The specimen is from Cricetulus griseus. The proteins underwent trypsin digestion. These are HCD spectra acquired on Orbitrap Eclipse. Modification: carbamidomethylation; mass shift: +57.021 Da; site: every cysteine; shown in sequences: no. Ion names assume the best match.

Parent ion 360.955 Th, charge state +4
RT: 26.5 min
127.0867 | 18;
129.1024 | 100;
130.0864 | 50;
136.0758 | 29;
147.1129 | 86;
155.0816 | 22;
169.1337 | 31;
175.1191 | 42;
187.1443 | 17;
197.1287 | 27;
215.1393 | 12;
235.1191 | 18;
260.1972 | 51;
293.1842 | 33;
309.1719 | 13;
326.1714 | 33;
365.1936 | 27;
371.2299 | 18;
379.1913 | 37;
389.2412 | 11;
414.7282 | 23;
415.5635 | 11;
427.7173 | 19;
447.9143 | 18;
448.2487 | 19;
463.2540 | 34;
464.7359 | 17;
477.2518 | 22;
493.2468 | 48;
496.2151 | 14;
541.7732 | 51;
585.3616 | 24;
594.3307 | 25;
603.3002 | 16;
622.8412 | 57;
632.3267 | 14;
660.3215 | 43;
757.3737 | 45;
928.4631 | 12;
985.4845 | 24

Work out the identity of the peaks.
ion	m/z
y1 +K	147.1129
y2 +I	260.1972
y3 +E	389.2412
y5 +PV	585.3616
y5^2	293.1842
y10^2	594.3307
y11^2 +G	622.8412
y11^3	415.5635
y12^3 +P	447.9143
b2 +VP	197.1287
b9^2	477.2518
y1-18	129.1024
y1-17	130.0864
y3-18	371.2299
a2	169.1337
int PVE	326.1714
int PDRPH	603.3002
y12^3 isotope	448.2487

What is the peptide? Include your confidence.
VPGPDRPHPVEIK
Confidence in the match: 0.99

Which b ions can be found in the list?
b2 and b9.